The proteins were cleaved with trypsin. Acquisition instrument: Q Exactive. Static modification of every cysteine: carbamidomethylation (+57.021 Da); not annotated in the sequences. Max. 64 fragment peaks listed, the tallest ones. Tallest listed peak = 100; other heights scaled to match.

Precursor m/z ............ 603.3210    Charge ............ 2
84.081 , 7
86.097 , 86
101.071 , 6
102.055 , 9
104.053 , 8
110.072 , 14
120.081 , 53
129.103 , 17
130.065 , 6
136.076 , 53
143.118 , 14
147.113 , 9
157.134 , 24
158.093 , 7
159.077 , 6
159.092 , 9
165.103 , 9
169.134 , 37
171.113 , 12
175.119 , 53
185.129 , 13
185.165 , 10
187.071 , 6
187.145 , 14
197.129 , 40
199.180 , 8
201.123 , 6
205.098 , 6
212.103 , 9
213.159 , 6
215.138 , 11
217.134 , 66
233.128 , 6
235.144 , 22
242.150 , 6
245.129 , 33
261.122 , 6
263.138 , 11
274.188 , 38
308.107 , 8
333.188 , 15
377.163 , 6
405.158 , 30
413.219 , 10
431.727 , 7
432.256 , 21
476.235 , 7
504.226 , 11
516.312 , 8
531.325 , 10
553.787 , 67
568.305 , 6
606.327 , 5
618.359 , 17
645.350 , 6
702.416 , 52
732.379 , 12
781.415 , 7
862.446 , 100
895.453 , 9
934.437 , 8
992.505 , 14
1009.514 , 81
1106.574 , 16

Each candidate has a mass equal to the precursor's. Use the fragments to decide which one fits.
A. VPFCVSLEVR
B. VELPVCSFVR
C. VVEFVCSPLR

The answer is A. The matched b and y ions number 11 for A, 4 for B and 3 for C.

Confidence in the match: high
Peak labels: imm(L/I) (86.10); imm(E) (102.06); imm(F) (120.08); y1-NH3 (158.09); a2 (169.13); y1 (175.12); b2 (197.13); int(SL) (201.12); int(PF-CO) (217.13); int(PF) (245.13); y2 (274.19); int(FC) (308.11); int(PFC) (405.16); y7^2 (431.73); a4 (476.24); b4 (504.23); y4 (516.31); y9^2 (553.79); y6 (702.42); y7 (862.45); y8 (1009.51); y9 (1106.57)